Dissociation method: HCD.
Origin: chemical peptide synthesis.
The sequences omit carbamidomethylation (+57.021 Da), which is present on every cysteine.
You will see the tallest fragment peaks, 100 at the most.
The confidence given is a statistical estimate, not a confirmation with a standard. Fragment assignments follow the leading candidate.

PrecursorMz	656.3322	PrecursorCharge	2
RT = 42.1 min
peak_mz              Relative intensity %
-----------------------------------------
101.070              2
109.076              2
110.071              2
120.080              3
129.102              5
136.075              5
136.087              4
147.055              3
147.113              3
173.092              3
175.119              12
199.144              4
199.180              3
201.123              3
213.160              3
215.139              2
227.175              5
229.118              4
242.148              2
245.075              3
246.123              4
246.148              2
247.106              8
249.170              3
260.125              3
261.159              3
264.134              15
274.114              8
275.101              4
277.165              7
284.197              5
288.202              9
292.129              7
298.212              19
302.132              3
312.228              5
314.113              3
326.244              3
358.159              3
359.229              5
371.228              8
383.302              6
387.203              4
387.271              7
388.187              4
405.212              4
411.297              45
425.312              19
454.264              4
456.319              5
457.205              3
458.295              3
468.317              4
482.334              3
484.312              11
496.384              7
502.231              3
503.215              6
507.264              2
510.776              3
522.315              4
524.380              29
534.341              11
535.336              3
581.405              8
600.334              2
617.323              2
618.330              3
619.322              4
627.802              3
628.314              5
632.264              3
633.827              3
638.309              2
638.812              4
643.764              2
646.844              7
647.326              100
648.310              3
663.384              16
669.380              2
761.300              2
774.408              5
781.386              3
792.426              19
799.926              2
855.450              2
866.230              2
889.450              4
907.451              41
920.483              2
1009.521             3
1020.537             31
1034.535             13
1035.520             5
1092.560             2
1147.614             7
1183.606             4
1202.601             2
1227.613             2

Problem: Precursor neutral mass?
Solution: It is 1310.650 Da, since (m/z − 1.00728) × 2 gives that value.

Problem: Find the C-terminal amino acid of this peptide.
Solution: Arginine, symbol R.

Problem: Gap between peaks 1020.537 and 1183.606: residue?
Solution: Subtraction gives 163.069, which matches the residue mass of tyrosine (Y) (163.063).

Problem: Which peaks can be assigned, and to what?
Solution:
a1 101.070
immonium F 120.080
immonium Y 136.075
y1 175.119
int(LD-28) 201.123
int(VL) 213.160
int(LD) 229.118
int(DE) 245.075
a2 264.134
b2-18 274.114
b2-17 275.101
y2 288.202
b2 292.129
int(LDE) 358.159
b3-18 387.203
y3 387.271
b3-17 388.187
b3 405.212
b4-18 502.231
b4-17 503.215
y8^2+ 510.776
y4 534.341
b5-17 632.264
precursor-18^2+ 647.326
y5 663.384
b6-17 761.300
y6-18 774.408
y6 792.426
y7-18 889.450
y7 907.451
y8 1020.537
y9 1183.606

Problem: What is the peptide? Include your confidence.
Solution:
1) QYLDEEFVLR: 0.99